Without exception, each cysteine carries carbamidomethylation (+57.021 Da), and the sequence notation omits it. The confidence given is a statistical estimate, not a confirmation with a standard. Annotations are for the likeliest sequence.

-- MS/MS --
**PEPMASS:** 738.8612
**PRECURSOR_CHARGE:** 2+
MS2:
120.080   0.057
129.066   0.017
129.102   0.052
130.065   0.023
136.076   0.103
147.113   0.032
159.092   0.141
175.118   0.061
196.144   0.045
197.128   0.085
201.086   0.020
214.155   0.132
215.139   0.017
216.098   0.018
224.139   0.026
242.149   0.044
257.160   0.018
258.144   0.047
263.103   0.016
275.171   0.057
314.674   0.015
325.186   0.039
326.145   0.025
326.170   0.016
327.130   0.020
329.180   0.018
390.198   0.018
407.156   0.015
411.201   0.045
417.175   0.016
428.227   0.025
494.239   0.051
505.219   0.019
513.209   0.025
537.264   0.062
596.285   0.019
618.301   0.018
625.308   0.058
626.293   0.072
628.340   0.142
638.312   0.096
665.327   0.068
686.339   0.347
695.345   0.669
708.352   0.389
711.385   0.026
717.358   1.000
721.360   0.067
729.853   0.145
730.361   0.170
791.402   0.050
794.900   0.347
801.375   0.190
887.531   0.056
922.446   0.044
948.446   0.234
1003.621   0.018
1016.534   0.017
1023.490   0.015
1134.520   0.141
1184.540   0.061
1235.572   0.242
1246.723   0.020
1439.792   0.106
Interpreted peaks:
| m/z | ion |
|---|---|
| 1235.572 | y9 |
| 948.446 | y7 |
| 801.375 | y6 |
| 730.361 | precursor-H2O++ 13C |
| 729.853 | precursor-H2O++ |
| 1134.520 | y8 |
| 159.092 | Imm-W |
| 214.155 | a2 |
| 136.076 | Imm-Y |
| 638.312 | y5 |
| 537.264 | y4 |
| 1184.540 | b9-H2O |
| 275.171 | y2 |
| 120.080 | Imm-F |
| 129.102 | y1-H2O |
| 258.144 | y2-NH3 |
| 922.446 | b7-H2O |
| 242.149 | b2 |
| 325.186 | b3-H2O |
| 147.113 | y1 |
| 224.139 | b2-H2O |
| 257.160 | y2-H2O |
| 390.198 | y3 |
| 326.170 | b3-NH3 |
Best candidate: QLTWFYTFDQK
Confidence: confident, 99%
Modifications: none
Molecular formula: C72H97N15O19
Monoisotopic mass: 1475.7085 Da
Mass error: -0.5 ppm
Matched intensity: 35%
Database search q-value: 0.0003
Taxon: Homo sapiens
Observed mass: 1475.708 Da
Stretches of unproven order: Q1-L2

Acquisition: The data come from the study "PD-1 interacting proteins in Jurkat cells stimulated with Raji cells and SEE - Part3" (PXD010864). The material is from Homo sapiens. Sample conditions: strain: Jurkat T cells with Raji B cells; material: cell lysate; extract: Strep-Tactin affinity purification of PD-1 complexes. Enzyme: trypsin. Spectra from Orbitrap Fusion Lumos. Fragments with a clear isotope pattern were recalculated as singly charged ions.